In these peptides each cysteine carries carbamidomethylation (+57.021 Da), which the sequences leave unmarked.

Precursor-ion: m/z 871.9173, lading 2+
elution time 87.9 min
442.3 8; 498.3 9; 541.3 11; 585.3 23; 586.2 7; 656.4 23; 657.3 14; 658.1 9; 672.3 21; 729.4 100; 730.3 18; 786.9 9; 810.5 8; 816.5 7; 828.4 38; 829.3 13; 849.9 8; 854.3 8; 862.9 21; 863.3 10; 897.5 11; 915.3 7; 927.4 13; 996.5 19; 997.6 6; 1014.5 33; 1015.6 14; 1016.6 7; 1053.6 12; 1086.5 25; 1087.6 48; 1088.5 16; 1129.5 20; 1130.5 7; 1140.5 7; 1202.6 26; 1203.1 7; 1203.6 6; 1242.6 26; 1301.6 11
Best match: AVGSSVLDSVVGSSYCR, almost certain, 99%
Mods: only the fixed ones; Formula: C72H119N21O27S; Explained intensity: 63%; Bond coverage: 10 of 16; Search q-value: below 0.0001; Taxon: Prymnesium parvum; Precursor neutral mass: 1741.820 Da; Order not shown by the fragments: A1-V2, G3-V6, Y15-R17
Peaks accounted for:
mz,ion
498.3,y3
585.3,y4
586.2,y4+i
672.3,y5
729.4,y6
730.3,y6+i
786.9,y15^2
810.5,y7-18
816.5,b9
828.4,y7
829.3,y7+i
862.9,precursor-18^2
897.5,b10-18
927.4,y8
996.5,y9-18 or b11-18
1014.5,y9
1015.6,y9+i
1053.6,b12-18
1129.5,y10
1130.5,y10+i
1140.5,b13-18
1242.6,y11

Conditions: Origin (species): Prymnesium parvum. Digestion: trypsin. Acquired on Orbitrap Fusion with CID. Fragments were measured at unit resolution, so match them within 0.5 m/z.